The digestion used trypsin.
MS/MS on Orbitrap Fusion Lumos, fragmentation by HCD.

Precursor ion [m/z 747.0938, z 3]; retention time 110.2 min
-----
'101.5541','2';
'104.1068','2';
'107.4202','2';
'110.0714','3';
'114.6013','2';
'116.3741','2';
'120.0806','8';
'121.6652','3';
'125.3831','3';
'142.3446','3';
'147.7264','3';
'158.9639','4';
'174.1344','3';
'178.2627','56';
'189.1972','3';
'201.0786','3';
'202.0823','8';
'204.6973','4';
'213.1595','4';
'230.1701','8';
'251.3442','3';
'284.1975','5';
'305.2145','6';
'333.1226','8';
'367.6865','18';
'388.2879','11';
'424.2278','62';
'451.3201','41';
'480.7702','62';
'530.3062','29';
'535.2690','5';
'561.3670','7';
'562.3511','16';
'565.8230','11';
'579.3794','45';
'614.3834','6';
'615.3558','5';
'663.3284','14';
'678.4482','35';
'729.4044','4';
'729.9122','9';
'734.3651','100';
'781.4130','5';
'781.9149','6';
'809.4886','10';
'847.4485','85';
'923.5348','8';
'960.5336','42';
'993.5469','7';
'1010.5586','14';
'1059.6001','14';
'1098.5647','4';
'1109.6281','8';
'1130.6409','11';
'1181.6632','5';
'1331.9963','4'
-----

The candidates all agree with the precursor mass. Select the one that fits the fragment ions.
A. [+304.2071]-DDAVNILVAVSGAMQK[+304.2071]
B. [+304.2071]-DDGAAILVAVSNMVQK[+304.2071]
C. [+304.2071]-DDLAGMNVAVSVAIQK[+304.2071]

[+304.2071]-DDGAAILVAVSNMVQK[+304.2071], option B. b and y ions matched: 3 for A, 14 for B and 3 for C.

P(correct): 99%
Fragment annotation: b5 (734.3651) | b6 (847.4485) | y2 (579.3794) | b7 (960.5336) | y1 (451.3201) | y3 (678.4482) | y2-NH3 (562.3511) | y6 (1010.5586) | b8 (1059.6001) | b4 (663.3284) | b9 (1130.6409) | y4 (809.4886) | y5 (923.5348) | internal SNM (333.1226) | internal SN (202.0823) | y7 (1109.6281) | y2-H2O (561.3670) | cleaved tag (305.2145) | internal LVA (284.1975) | b2 (535.2690) | internal LV (213.1595)